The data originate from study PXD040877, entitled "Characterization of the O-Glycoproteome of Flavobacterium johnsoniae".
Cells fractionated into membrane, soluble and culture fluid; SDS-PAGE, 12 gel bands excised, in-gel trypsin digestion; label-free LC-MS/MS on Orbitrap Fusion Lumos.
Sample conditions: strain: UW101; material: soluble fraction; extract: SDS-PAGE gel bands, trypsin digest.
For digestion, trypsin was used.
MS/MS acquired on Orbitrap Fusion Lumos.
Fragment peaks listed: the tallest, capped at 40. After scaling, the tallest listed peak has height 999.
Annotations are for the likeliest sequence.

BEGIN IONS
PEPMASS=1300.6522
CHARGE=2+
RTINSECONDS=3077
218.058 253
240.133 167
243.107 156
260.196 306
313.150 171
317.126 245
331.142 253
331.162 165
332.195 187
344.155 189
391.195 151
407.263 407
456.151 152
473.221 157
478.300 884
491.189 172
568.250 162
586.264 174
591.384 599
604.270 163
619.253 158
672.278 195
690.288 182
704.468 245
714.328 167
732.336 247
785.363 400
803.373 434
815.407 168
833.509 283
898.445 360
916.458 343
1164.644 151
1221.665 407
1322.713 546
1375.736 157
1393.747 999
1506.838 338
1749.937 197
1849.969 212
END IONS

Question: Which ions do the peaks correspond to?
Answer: 260.196 [y(2)]; 407.263 [y(3)]; 478.300 [y(4)]; 591.384 [y(5)]; 704.468 [y(6)]; 833.509 [y(7)]; 1164.644 [y(10)]; 1221.665 [y(11)]; 1322.713 [y(12)]; 1393.747 [y(13)]; 1506.838 [y(14)]; 1849.969 [y(17)]; 331.162 [b(4)]; 491.189 [b(5)]; 604.270 [b(6)]; 1375.736 [y(13)-H2O]; 313.150 [b(4)-H2O]; 586.264 [b(6)-H2O]; 218.058 [int. GC(+57.02)]; 243.107 [int. NQ]; 317.126 [int. VGC(+57.02)]; 331.142 [int. GC(+57.02)L]; 332.195 [int. IAF]; 344.155 [int. TNQ]; 473.221 [int. TEEI]

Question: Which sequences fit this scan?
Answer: SSVGC(+57.02)LFTNQIATGTTEEIIAFLK
Confidence in the match: fairly high, 90%

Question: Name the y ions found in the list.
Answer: y2, y3, y4, y5, y6, y7, y10, y11, y12, y13, y14 and y17.

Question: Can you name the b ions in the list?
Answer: b4, b5 and b6.